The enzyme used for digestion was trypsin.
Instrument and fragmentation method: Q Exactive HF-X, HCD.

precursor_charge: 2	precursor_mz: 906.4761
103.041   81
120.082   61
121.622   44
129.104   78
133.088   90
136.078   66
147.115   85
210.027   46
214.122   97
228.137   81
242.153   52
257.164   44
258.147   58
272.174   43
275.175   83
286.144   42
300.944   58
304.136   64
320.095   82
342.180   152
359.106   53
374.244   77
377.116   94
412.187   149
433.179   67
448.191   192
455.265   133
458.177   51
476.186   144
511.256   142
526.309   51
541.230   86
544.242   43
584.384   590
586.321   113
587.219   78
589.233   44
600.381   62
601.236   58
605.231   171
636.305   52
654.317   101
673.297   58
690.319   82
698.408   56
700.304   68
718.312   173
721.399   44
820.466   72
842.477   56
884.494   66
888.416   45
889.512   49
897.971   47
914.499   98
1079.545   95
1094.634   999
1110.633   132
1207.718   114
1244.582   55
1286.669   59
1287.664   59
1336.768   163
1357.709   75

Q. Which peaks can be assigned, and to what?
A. y1 = 147.115 | y2 = 275.175 | y3 = 374.244 | y5 = 584.384 | y10 = 1094.634 | y11 = 1207.718 | y12 = 1336.768 | b3 = 320.095 | b4 = 377.116 | b5 = 476.186 | b6 = 605.231 | b7 = 718.312 | y1-H2O = 129.104 | y2-H2O = 257.164 | y2-NH3 = 258.147 | y8-NH3 2+ = 455.265 | b4-H2O = 359.106 | b5-CH4SO = 412.187 | b5-H2O = 458.177 | b6-CH4SO = 541.230 | b6-H2O = 587.219 | b7-CH4SO = 654.317 | b7-H2O = 700.304 | a5 = 448.191 | a7 = 690.319 | int. NV = 214.122 | int. VQ = 228.137 | int. GVE = 286.144 | int. M[+15.9949]GV = 304.136 | int. M[+15.9949]GVE = 433.179 | int. PAENV = 511.256

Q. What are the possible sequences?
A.
* GDM[+15.9949]GVEIPAENVPLVQK (confidence 99%)

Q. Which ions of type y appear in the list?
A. y1, y2, y3, y5, y10, y11 and y12.

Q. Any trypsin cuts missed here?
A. There are none.